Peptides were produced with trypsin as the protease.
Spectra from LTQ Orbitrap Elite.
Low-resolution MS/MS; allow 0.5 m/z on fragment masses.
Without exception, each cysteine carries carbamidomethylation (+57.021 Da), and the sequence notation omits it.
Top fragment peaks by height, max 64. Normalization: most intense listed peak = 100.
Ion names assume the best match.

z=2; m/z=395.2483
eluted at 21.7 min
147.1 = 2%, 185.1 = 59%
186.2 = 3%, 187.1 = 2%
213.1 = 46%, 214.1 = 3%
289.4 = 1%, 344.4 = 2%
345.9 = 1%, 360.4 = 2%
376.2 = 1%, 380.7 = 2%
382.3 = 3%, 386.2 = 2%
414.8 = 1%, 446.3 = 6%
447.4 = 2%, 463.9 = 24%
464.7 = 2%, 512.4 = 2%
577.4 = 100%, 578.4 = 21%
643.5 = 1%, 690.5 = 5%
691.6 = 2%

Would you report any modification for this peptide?
Nope.

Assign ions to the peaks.
147.1 = y_1 +K, 446.3 = y_4 +SVI, 577.4 = y_5 +M, 690.5 = y_6 +L, 213.1 = b_2 +VL, 185.1 = a_2, 447.4 = y_4 isotope, 578.4 = y_5 isotope, 691.6 = y_6 isotope

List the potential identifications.
VLMSVIK
Probability correct: 99%

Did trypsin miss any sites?
No missed cleavages.